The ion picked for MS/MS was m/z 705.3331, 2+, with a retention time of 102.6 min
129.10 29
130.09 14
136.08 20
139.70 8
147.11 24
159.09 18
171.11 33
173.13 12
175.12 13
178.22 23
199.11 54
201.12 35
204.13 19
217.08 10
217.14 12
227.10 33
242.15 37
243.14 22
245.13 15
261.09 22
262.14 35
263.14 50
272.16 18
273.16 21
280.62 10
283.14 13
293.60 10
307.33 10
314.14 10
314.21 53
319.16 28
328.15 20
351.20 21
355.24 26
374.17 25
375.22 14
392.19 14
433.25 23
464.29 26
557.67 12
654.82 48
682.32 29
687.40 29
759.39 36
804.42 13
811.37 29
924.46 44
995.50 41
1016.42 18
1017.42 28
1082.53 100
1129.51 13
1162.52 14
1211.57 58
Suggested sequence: TPESALEC[Carbamidomethyl]FLDK
How sure: 0.99
Theoretical neutral mass: 1408.6544 Da
Intensity explained: 50%
Protein match: High affinity cAMP-specific and IBMX-insensitive 3',5'-cyclic phosphodiesterase 8B (PDE8B, O95263)
Position in protein: 164-175
Protein's organism: Homo sapiens
Measured neutral mass: 1408.652 Da
Matched peaks: y9 1082.53; y10 1211.57; b2 199.11; y11^2 654.82; y7 924.46; y8 995.50; y2 262.14; int(PE) 227.10; a2 171.11; y6 811.37; y5 682.32; y1-H2O 129.10; b9-H2O 1017.42; y1 147.11; int(LE) 243.14; b3 328.15; int(SAL) 272.16; y3 375.22; y1-NH3 130.09; int(PES) 314.14; int(ES) 217.08

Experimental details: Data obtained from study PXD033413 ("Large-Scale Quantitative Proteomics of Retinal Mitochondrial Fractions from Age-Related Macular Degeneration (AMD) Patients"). Taxon: Homo sapiens. Sample details: material: retinal pigment epithelium, organelle-enriched fraction; clinical group: early AMD (Minnesota Grading System stage 2). For digestion, trypsin was used. Data were collected on Orbitrap Fusion Lumos.